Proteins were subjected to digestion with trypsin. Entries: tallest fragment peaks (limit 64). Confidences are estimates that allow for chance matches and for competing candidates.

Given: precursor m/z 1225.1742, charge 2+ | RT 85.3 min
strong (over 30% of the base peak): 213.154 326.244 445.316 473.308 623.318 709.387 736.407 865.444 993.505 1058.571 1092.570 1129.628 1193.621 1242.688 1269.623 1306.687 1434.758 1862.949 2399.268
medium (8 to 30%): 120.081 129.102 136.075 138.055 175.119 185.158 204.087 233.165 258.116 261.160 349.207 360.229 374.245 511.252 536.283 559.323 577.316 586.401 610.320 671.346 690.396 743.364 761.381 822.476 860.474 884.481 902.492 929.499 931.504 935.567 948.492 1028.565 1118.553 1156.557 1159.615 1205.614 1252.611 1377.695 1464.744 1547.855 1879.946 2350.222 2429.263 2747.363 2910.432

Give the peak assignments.
175.119 → y_1
536.283 → y_4
623.318 → y_5
736.407 → y_6
865.444 → y_7
993.505 → y_8
1092.570 → y_9
1193.621 → y_10
1306.687 → y_11
1434.758 → y_12
1547.855 → y_13
2350.222 → y_21
326.244 → b_3
473.308 → b_4
586.401 → b_5
902.492 → b_9
559.323 → y_5-CH4SO
929.499 → y_8-CH4SO
1129.628 → y_10-CH4SO
884.481 → b_9-H2O
445.316 → a_4
233.165 → int LF-CO
261.160 → int LF
374.245 → int ILF
120.081 → immonium F

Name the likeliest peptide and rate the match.
VILFIGDGSLQLTVQEISTM[Oxidation]IR
Reliability: 99%

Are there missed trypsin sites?
No, none.

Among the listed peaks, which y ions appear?
y1, y4, y5, y6, y7, y8, y9, y10, y11, y12, y13 and y21.

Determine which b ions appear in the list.
b3, b4, b5 and b9.